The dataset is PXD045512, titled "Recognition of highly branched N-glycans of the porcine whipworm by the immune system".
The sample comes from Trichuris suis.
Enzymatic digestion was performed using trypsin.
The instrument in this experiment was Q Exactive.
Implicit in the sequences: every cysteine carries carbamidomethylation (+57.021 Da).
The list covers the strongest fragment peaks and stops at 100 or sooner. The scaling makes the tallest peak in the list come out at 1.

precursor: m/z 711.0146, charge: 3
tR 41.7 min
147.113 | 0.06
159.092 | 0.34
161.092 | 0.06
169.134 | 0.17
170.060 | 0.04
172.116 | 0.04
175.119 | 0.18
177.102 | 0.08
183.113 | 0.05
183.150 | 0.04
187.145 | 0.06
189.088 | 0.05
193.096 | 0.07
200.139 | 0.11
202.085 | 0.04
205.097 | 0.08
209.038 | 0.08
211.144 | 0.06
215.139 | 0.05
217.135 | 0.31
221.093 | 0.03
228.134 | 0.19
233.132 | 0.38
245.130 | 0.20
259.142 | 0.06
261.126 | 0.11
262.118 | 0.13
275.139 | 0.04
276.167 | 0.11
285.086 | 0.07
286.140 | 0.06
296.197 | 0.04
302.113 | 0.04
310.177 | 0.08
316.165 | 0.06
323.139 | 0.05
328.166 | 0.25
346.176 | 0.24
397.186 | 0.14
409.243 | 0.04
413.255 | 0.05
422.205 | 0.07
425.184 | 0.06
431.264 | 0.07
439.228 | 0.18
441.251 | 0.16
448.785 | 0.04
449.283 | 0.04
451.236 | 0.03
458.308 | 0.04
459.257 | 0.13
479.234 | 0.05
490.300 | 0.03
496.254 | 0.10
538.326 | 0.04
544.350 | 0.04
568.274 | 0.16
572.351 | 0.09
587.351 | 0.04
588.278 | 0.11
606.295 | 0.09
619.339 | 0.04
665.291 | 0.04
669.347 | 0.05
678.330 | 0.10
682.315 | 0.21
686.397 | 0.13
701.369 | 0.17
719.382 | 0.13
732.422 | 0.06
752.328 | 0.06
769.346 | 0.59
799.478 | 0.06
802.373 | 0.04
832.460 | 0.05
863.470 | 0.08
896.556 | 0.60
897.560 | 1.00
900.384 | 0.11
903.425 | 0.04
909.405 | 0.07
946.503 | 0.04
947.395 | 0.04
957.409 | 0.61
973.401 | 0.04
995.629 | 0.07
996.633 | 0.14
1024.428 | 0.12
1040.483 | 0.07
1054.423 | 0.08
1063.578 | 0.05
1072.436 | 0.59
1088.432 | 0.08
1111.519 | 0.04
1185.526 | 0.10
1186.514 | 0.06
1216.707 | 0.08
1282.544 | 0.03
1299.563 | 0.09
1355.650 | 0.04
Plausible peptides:
- M(ox)LPFTILNIDGMSNEYTR [99%]
Chemical formula: C93H147N23O30S2 | Calculated monoisotopic mass: 2130.0126 Da | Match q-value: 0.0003 | Source protein: Tyrosinase copper-binding domain-containing protein (M513_03173, A0A085N949) | Neutral mass: 2130.022 Da | Residues the ladder does not order: M1-L2, P3-T5
Ions assigned:
957.409,y8
1072.436,y9
769.346,y6
233.132,a2
328.166,internal PFT-H2O
346.176,internal PFT
682.315,y5
439.228,y3
175.119,y1
701.369,b6-H2O
441.251,b4-CH4SO
568.274,y4
719.382,b6
459.257,internal LPFT
900.384,y7
261.126,b2
276.167,y2
588.278,b5-H2O
1185.526,y10
606.295,b5
1299.563,y11
1054.423,y9-H2O
422.205,y3-NH3
752.328,y6-NH3
259.142,y2-NH3
286.140,internal IDG
832.460,b7
946.503,b8
665.291,y5-NH3
1282.544,y11-NH3
Probably mixed in: GFGYVPLVEVLAR (2+), giving b2 205.097, b3 262.118, b4 425.184, y4 458.308, y5 587.351, y8 896.556, y9 995.629